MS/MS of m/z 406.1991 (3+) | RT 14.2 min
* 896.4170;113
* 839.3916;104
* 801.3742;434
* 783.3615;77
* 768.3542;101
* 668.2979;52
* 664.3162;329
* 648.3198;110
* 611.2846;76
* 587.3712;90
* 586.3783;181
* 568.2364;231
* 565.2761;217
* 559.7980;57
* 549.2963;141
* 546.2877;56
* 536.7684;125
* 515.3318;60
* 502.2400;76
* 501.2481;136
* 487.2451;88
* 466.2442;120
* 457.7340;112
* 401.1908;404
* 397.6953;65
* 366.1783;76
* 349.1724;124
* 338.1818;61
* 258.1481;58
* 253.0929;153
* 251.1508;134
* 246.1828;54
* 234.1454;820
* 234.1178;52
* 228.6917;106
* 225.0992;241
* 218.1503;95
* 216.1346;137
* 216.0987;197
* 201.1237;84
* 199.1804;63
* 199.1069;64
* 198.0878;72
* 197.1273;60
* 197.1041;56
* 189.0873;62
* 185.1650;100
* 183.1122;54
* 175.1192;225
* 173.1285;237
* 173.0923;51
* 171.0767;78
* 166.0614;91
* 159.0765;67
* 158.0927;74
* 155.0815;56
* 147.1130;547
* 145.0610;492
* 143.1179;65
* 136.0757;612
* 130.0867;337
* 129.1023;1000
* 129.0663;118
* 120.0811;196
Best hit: SGASIHDSIDSK
Confidence in the match: confident
Modifications: none | Formula: C49H81N15O21 | Theoretical neutral mass: 1215.5731 Da | Intensity explained: 64% | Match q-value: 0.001 | Neutral mass: 1215.575 Da
Fragment annotation:
* 896.4170;113 = n/a
* 839.3916;104 = n/a
* 801.3742;434 = y7
* 783.3615;77 = y7-18
* 768.3542;101 = n/a
* 668.2979;52 = b7
* 664.3162;329 = y6
* 648.3198;110 = n/a
* 611.2846;76 = n/a
* 587.3712;90 = n/a
* 586.3783;181 = n/a
* 568.2364;231 = n/a
* 565.2761;217 = y11(2+)
* 559.7980;57 = n/a
* 549.2963;141 = n/a
* 546.2877;56 = n/a
* 536.7684;125 = y10(2+)
* 515.3318;60 = n/a
* 502.2400;76 = n/a
* 501.2481;136 = y9(2+)
* 487.2451;88 = n/a
* 466.2442;120 = n/a
* 457.7340;112 = y8(2+)
* 401.1908;404 = y7(2+)
* 397.6953;65 = n/a
* 366.1783;76 = internal IHD
* 349.1724;124 = y3
* 338.1818;61 = internal SIH
* 258.1481;58 = n/a
* 253.0929;153 = internal HD
* 251.1508;134 = internal IH
* 246.1828;54 = n/a
* 234.1454;820 = y2
* 234.1178;52 = n/a
* 228.6917;106 = n/a
* 225.0992;241 = internal HD-28
* 218.1503;95 = n/a
* 216.1346;137 = y2-18
* 216.0987;197 = b3
* 201.1237;84 = internal SI
* 199.1804;63 = n/a
* 199.1069;64 = n/a
* 198.0878;72 = b3-18
* 197.1273;60 = n/a
* 197.1041;56 = n/a
* 189.0873;62 = n/a
* 185.1650;100 = n/a
* 183.1122;54 = internal SI-18
* 175.1192;225 = n/a
* 173.1285;237 = internal SI-28
* 173.0923;51 = n/a
* 171.0767;78 = n/a
* 166.0614;91 = n/a
* 159.0765;67 = internal AS
* 158.0927;74 = n/a
* 155.0815;56 = n/a
* 147.1130;547 = y1
* 145.0610;492 = b2
* 143.1179;65 = n/a
* 136.0757;612 = n/a
* 130.0867;337 = y1-17
* 129.1023;1000 = y1-18
* 129.0663;118 = internal GA
* 120.0811;196 = n/a

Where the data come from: Digested with trypsin. Mass spectrometer Q Exactive HF, fragmentation HCD.